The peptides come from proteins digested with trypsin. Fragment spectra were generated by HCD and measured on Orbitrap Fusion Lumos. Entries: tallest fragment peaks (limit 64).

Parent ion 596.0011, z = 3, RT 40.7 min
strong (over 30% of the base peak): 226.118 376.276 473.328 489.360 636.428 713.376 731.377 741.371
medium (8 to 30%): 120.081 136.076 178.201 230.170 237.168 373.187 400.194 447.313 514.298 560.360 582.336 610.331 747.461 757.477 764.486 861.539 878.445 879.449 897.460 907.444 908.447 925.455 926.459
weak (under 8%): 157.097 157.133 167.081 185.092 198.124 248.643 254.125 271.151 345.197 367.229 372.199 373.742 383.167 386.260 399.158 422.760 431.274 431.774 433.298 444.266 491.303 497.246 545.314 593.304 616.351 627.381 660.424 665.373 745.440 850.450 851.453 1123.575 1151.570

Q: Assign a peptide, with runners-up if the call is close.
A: NREPLMPSPQFIK[+229.1629], 99%

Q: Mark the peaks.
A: immonium F = 120.081 | internal PS-CO = 157.097 | internal PS-H2O = 167.081 | internal PS = 185.092 | internal PQ-CO = 198.124 | internal PQ = 226.118 | tag ion = 230.170 | b2-NH3 = 254.125 | b2 = 271.151 | a3 = 372.199 | internal PQF = 373.187 | y1 = 376.276 | b3-NH3 = 383.167 | b3 = 400.194 | y5-NH3(2+) = 422.760 | y5(2+) = 431.274 | y2 = 489.360 | b4 = 497.246 | a5 = 582.336 | b5-NH3 = 593.304 | b5 = 610.331 | y3 = 636.428 | a6 = 713.376 | b6 = 741.371 | y4-NH3 = 747.461 | y4 = 764.486 | y5 = 861.539 | a8 = 897.460 | b8-H2O = 907.444 | b8-H2O isotope = 908.447 | b8 = 925.455

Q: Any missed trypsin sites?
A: 1: after R2.